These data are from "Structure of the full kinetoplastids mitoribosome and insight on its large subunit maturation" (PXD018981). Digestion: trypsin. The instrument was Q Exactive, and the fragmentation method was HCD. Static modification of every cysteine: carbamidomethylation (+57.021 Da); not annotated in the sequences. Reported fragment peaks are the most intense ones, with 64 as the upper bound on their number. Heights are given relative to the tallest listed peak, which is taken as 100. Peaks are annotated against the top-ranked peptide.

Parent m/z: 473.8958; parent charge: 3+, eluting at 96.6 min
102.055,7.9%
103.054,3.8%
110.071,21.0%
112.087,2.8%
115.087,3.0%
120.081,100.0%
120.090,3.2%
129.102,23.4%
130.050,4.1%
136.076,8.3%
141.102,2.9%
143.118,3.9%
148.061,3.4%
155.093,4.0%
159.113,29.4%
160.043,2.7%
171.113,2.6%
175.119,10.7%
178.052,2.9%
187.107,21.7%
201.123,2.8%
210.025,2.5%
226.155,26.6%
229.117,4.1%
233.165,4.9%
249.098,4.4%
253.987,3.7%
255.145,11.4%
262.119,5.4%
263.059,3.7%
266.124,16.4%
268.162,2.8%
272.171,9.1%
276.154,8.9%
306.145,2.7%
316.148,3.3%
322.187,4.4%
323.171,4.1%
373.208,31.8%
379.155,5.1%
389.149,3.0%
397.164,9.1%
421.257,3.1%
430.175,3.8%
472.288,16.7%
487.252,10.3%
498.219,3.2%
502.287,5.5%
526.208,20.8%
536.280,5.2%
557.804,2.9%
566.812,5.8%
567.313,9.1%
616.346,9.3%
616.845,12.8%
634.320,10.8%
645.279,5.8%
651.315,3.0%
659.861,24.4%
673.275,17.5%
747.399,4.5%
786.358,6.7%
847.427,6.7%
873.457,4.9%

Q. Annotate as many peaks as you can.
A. [(120.081, "imm F"), (373.208, "y3"), (226.155, "internal-PK"), (187.107, "y3 2+"), (110.071, "imm H"), (526.208, "b4"), (673.275, "b5"), (266.124, "b2"), (634.320, "y5"), (487.252, "y4"), (397.164, "b3"), (276.154, "y2"), (102.055, "imm E"), (786.358, "b6"), (645.279, "a5"), (262.119, "internal-FN"), (379.155, "b3-H2O"), (747.399, "y6"), (249.098, "b2-NH3"), (130.050, "y1-H2O"), (148.061, "y1"), (389.149, "internal-QME")]

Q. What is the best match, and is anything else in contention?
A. HQMEFLFNPKE
Assignment confidence: confident, 99%
Next best: nothing close